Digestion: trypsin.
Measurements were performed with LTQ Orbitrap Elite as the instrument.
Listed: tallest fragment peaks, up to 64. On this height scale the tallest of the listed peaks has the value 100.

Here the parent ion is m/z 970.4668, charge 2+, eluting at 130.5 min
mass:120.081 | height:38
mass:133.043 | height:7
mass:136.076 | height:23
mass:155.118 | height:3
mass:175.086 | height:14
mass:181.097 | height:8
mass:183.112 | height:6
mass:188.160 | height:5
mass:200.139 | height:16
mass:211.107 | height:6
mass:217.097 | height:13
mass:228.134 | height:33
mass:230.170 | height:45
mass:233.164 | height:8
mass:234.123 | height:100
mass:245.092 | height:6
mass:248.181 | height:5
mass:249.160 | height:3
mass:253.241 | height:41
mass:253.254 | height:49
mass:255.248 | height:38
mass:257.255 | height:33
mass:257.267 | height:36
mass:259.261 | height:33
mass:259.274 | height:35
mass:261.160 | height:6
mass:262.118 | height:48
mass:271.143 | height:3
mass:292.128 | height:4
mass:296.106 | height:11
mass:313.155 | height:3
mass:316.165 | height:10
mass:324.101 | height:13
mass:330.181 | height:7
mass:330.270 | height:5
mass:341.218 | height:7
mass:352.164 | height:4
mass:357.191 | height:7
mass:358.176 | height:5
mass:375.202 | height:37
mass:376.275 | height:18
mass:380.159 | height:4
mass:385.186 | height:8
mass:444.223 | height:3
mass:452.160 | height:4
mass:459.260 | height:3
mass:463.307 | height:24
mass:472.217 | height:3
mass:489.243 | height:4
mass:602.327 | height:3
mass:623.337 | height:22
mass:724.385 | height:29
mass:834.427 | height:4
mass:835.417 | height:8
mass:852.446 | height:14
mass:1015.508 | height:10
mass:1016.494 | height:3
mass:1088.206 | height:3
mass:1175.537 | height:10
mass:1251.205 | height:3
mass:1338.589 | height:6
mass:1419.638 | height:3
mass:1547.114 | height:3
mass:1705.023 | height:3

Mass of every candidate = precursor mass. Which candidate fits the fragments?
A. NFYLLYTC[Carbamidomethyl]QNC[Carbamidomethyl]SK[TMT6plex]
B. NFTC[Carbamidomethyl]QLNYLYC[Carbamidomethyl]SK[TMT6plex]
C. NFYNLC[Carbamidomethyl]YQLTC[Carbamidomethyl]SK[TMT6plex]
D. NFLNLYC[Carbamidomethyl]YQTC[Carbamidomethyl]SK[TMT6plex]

Select D (NFLNLYC[Carbamidomethyl]YQTC[Carbamidomethyl]SK[TMT6plex]). The b and y ions that match come to 4 for A, 4 for B, 5 for C and 12 for D.

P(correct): 0.99
Matched peaks:
376.275: y(1)
463.307: y(2)
623.337: y(3)
724.385: y(4)
852.446: y(5)
1015.508: y(6)
1175.537: y(7)
1338.589: y(8)
262.118: b(2)
375.202: b(3)
489.243: b(4)
602.327: b(5)
834.427: y(5)-H2O
835.417: y(5)-NH3
245.092: b(2)-NH3
357.191: b(3)-H2O
358.176: b(3)-NH3
472.217: b(4)-NH3
234.123: a(2)
200.139: internal LN-CO
228.134: internal LN
233.164: internal FL-CO
261.160: internal FL
292.128: internal YQ
296.106: internal YC[Carbamidomethyl]-CO
324.101: internal YC[Carbamidomethyl]
341.218: internal LNL
452.160: internal C[Carbamidomethyl]YQ
120.081: imm F
133.043: imm C(cam)
136.076: imm Y
230.170: whole tag